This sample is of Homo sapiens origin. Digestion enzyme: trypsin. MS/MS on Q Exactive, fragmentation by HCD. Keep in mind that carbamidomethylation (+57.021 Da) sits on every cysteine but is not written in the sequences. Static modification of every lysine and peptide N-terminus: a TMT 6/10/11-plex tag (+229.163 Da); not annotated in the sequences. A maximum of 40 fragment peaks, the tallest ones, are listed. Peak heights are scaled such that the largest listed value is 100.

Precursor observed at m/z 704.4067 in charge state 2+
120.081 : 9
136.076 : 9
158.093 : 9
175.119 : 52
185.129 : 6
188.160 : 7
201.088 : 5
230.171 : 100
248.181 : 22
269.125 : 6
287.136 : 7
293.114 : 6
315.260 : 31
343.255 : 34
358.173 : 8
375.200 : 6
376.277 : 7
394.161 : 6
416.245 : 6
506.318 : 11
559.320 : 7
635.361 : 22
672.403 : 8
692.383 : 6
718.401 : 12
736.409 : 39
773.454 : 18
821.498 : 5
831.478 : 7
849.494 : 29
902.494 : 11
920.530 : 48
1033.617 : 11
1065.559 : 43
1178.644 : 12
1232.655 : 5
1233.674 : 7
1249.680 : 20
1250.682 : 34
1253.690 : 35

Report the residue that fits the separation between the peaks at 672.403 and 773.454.
Delta = 101.051; match: threonine (T) (residue mass 101.048).

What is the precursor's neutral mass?
Using (m/z − 1.00728) × 2, the mass is 1406.799 Da.

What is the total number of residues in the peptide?
10 residues long.

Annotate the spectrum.
y1 +R	175.119
y3 +AE	375.200
y5 +AL	559.320
y6 +L	672.403
y7 +T	773.454
y8 +E	902.494
y9 +Y	1065.559
b1 +I	343.255
b2 +Y	506.318
b3 +E	635.361
b4 +T	736.409
b5 +L	849.494
b6 +A	920.530
b7 +L	1033.617
y1-NH3	158.093
y2-NH3	287.136
y3-NH3	358.173
b4-H2O	718.401
b5-H2O	831.478
a1	315.260
a5	821.498
internal-LA	185.129
internal-AE	201.088
internal-YE	293.114
internal-YET	394.161
imm(Y)	136.076
intact tag	230.171

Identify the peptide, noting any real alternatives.
IYETLALAER (prob. 0.99)